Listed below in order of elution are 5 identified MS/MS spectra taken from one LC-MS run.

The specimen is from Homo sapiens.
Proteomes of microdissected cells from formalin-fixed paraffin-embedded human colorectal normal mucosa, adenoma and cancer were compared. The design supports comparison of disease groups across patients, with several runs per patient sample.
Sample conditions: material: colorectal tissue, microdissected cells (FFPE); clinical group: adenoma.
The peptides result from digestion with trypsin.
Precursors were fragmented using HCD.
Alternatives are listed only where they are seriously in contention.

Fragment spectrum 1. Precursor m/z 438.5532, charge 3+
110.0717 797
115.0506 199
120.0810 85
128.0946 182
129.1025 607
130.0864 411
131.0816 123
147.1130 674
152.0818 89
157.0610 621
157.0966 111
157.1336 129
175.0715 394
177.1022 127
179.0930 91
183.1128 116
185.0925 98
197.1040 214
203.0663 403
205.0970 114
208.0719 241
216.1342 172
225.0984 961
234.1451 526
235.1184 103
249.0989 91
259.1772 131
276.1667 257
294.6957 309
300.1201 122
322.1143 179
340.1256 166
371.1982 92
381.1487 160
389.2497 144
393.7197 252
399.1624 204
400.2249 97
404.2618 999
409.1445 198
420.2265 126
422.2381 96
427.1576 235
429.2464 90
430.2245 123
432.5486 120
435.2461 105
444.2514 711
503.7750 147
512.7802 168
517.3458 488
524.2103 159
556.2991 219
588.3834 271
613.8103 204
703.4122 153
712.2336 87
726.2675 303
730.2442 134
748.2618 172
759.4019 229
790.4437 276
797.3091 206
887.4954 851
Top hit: SDSHPSDALTRK 99%
Calculated mass: 1312.6371 Da
What each peak is: 110.0717 [imm(H)], 129.1025 [y1-H2O], 130.0864 [y1-NH3], 147.1130 [y1], 157.0966 [int(PS-CO)], 175.0715 [a2], 185.0925 [int(PS)], 197.1040 [int(SH-CO)], 203.0663 [b2], 225.0984 [int(SH)], 235.1184 [int(HP)], 259.1772 [y4^2], 294.6957 [y5^2], 300.1201 [int(PSD)], 322.1143 [int(DSH-H2O)], 340.1256 [int(DSH)], 371.1982 [y10^3], 399.1624 [a4], 404.2618 [y3], 409.1445 [b4-H2O], 427.1576 [b4], 432.5486 [precursor-H2O^3], 435.2461 [y8-H2O^2], 444.2514 [y8^2], 503.7750 [y9-H2O^2], 512.7802 [y9^2], 517.3458 [y4], 524.2103 [b5], 556.2991 [y10^2], 588.3834 [y5], 613.8103 [y11^2], 703.4122 [y6], 726.2675 [b7], 790.4437 [y7], 797.3091 [b8], 887.4954 [y8]

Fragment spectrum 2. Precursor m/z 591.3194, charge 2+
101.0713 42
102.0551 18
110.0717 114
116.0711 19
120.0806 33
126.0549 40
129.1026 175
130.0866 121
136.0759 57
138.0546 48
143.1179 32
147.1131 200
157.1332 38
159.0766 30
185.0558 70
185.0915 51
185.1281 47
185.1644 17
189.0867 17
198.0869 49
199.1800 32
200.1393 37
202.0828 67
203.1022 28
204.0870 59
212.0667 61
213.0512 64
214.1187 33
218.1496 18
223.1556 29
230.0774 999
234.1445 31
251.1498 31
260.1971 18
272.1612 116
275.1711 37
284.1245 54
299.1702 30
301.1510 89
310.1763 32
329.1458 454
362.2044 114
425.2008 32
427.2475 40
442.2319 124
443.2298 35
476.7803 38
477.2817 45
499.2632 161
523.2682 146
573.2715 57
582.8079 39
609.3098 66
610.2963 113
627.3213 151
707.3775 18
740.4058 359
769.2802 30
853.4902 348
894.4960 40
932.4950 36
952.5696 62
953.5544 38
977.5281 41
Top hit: DNVLIQHSGAK 99%
Calculated mass: 1180.6200 Da
What each peak is: 101.0713 [imm(Q)], 110.0717 [imm(H)], 129.1026 [y1-H2O], 130.0866 [y1-NH3], 147.1131 [y1], 200.1393 [y2-H2O], 202.0828 [a2], 212.0667 [b2-H2O], 213.0512 [b2-NH3], 214.1187 [int(NV)], 218.1496 [y2], 230.0774 [b2], 275.1711 [y3], 301.1510 [a3], 329.1458 [b3], 362.2044 [y4], 425.2008 [b4-NH3], 427.2475 [y8^2], 442.2319 [b4], 476.7803 [y9^2], 477.2817 [y9^2 isotope], 499.2632 [y5], 582.8079 [precursor-NH3^2], 609.3098 [y6-H2O], 610.2963 [y6-NH3], 627.3213 [y6], 740.4058 [y7], 853.4902 [y8]

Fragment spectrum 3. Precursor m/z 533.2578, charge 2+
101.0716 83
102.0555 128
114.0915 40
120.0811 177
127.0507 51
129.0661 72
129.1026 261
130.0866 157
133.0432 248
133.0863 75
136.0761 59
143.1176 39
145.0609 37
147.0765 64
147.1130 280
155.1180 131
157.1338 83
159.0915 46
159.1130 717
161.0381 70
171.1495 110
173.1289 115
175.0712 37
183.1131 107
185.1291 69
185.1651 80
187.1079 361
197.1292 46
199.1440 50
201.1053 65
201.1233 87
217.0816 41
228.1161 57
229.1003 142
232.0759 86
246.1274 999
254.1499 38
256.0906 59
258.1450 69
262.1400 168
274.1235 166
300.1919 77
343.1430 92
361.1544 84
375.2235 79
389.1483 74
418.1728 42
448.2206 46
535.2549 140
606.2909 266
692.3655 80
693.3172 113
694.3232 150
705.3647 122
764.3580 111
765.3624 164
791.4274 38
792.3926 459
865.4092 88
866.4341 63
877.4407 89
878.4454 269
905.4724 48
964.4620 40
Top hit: C(+57.02)LSVAC(+57.02)LDK 99%
Calculated mass: 1064.4995 Da
What each peak is: 129.1026 [y1-H2O], 130.0866 [y1-NH3], 133.0432 [a1], 147.1130 [y1], 246.1274 [a2], 258.1450 [int(SVA)], 262.1400 [y2], 274.1235 [b2], 343.1430 [b3-H2O], 361.1544 [b3], 375.2235 [y3], 389.1483 [int(C(+57.02)LD)], 418.1728 [int(SVAC(+57.02))], 535.2549 [y4], 606.2909 [y5], 705.3647 [y6], 792.3926 [y7], 905.4724 [y8]
Probably mixed in: SVLASASWDK (2+), giving 187.1079 [b2], 300.1919 [b3], 448.2206 [y3], 693.3172 [y6], 764.3580 [y7], 877.4407 [y8]

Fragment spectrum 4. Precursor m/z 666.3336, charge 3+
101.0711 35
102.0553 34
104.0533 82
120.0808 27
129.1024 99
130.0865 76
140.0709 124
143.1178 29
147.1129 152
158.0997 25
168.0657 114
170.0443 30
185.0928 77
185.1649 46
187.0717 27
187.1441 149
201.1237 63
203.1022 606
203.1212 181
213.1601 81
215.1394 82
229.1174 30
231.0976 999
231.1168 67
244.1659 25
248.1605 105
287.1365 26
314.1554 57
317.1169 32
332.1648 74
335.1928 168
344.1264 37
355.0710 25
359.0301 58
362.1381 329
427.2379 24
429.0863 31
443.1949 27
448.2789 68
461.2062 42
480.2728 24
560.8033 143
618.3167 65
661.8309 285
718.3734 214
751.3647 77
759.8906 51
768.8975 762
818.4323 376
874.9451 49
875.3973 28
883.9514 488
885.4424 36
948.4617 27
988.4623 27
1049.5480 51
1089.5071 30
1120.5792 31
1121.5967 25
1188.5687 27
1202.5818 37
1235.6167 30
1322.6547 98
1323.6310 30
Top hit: TEMVTISDASQRTEISTK 99%
Calculated mass: 1995.9783 Da
What each peak is: 101.0711 [imm(Q)], 102.0553 [imm(E)], 104.0533 [imm(M)], 129.1024 [y1-H2O], 130.0865 [y1-NH3], 147.1129 [y1], 187.0717 [int(DA)], 187.1441 [int(TI-CO)], 201.1237 [int(VT)], 203.1022 [a2], 203.1212 [int(MV-CO)], 215.1394 [int(TI)], 231.0976 [b2], 231.1168 [int(MV)], 248.1605 [y2], 287.1365 [int(ASQ)], 314.1554 [int(MVT-H2O)], 332.1648 [int(MVT)], 335.1928 [y3], 344.1264 [b3-H2O], 362.1381 [b3], 443.1949 [b4-H2O], 448.2789 [y4], 461.2062 [b4], 560.8033 [y10^2], 618.3167 [y11^2], 661.8309 [y12^2], 718.3734 [y13^2], 759.8906 [y14-H2O^2], 768.8975 [y14^2], 818.4323 [y15^2], 874.9451 [y16-H2O^2], 883.9514 [y16^2], 1235.6167 [y11], 1322.6547 [y12]

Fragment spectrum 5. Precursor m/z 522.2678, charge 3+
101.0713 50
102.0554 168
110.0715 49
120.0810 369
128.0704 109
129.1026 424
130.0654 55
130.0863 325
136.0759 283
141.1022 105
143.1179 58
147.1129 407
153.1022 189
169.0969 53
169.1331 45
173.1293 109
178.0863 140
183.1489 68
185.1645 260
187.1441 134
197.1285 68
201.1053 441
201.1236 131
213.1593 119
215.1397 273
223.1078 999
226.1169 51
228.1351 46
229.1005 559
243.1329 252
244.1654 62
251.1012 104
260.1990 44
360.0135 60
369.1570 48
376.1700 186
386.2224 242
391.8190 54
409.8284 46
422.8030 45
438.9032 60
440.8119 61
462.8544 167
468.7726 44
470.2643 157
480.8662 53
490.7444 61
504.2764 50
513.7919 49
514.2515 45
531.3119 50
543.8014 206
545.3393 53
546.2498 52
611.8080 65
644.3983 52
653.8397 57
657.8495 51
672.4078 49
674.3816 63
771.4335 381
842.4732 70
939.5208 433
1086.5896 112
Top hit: SYPMFPAPEERIK 99%
Calculated mass: 1563.7755 Da
What each peak is: 102.0554 [imm(E)], 120.0810 [imm(F)], 129.1026 [y1-H2O], 130.0863 [y1-NH3], 136.0759 [imm(Y)], 141.1022 [int(PA-CO)], 147.1129 [y1], 169.0969 [int(PA)], 201.1053 [int(PM-CO)], 223.1078 [a2], 229.1005 [int(PM)], 251.1012 [b2], 260.1990 [y2], 376.1700 [int(PMF)], 386.2224 [y6^2], 438.9032 [y11^3], 470.2643 [y8^2], 543.8014 [y9^2], 545.3393 [y4], 657.8495 [y11^2], 674.3816 [y5], 771.4335 [y6], 842.4732 [y7], 939.5208 [y8], 1086.5896 [y9]